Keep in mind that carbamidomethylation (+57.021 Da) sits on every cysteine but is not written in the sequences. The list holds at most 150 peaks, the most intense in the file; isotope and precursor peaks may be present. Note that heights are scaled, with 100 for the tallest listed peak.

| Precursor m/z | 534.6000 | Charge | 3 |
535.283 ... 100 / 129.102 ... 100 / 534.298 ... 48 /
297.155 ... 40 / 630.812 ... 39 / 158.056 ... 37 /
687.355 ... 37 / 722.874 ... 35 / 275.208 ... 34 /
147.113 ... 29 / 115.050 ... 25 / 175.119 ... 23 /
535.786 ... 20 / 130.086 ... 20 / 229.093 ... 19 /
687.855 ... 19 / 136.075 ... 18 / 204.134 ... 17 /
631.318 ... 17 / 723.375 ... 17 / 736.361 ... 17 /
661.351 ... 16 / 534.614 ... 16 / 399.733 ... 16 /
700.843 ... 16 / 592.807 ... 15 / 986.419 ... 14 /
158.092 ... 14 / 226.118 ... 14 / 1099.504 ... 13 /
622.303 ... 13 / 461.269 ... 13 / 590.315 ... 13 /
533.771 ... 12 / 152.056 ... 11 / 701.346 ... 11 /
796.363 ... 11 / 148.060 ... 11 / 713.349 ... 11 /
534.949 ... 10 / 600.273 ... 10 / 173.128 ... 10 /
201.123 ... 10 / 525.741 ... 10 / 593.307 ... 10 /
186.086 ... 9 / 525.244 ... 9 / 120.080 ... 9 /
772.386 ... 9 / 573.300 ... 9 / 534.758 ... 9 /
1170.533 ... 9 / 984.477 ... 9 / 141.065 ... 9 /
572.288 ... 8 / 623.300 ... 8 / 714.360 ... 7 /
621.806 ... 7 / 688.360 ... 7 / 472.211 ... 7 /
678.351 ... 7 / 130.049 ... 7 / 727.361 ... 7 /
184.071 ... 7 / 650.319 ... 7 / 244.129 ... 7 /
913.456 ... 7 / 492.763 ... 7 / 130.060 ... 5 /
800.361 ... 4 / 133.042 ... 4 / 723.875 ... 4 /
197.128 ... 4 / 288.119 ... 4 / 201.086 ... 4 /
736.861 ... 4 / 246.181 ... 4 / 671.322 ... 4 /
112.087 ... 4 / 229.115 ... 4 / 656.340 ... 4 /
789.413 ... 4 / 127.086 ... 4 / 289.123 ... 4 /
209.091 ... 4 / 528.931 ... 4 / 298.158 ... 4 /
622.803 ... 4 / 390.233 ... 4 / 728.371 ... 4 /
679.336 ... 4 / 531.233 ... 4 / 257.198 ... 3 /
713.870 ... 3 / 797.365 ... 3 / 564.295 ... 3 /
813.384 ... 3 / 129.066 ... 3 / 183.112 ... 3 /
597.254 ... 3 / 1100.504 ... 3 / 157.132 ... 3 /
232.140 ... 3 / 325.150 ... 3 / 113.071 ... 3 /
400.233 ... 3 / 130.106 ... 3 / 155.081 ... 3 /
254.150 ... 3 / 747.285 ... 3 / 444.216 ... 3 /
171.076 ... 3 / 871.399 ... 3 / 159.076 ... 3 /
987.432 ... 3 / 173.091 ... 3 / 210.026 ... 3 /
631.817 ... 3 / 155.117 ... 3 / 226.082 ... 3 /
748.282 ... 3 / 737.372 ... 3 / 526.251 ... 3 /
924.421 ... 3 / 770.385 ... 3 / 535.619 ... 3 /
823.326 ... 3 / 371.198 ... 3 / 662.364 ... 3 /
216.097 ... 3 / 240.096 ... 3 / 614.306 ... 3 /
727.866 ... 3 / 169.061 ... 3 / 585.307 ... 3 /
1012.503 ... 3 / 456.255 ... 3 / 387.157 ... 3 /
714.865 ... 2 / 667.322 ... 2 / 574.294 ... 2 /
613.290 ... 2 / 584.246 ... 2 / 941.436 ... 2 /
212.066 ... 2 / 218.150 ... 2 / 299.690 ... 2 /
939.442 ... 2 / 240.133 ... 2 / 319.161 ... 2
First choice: (+43.01)-NALDRAEQAEADKK - 50%; (+43.01)-NAIDRAEQAEADKK - 50%
Interpreted peaks (first sequence):
| m/z | ion |
|---|---|
| 112.087 | imm. R-17 |
| 129.102 | y1-18 |
| 130.060 | a1 |
| 130.086 | y1-17 |
| 147.113 | y1 |
| 158.056 | b1 |
| 212.066 | b2-17 |
| 229.093 | b2 |
| 257.198 | y2-18 |
| 275.208 | y2 |
| 325.150 | b3-17 |
| 390.233 | y3 |
| 456.255 | internal ALDR |
| 461.269 | y4 |
| 472.211 | internal DRAE |
| 564.295 | y10-18^2 |
| 573.300 | y10^2 |
| 590.315 | y5 |
| 621.806 | y11-18^2 |
| 622.303 | y11-17^2 |
| 622.803 | y11-17^2 iso1 |
| 630.812 | y11^2 |
| 631.318 | y11^2 iso1 |
| 631.817 | y11^2 iso2 |
| 661.351 | y6 |
| 667.322 | b6-17 |
| 678.351 | y12-18^2 |
| 687.355 | y12^2 |
| 687.855 | y12^2 iso1 |
| 688.360 | y12^2 iso2 |
| 713.870 | y13-18^2 |
| 722.874 | y13^2 |
| 723.375 | y13^2 iso1 |
| 723.875 | y13^2 iso2 |
| 772.386 | y7-17 |
| 789.413 | y7 |
| 796.363 | b7-17 |
| 797.365 | b7-17 iso1 |
| 813.384 | b7 |
| 924.421 | b8-17 |
| 941.436 | b8 |

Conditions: This sample is of Homo sapiens origin. Sample details: material: saphenous vein tissue; clinical group: normal saphenous vein; extract: 4 M guanidine hydrochloride extract. The peptide ions were fragmented by HCD.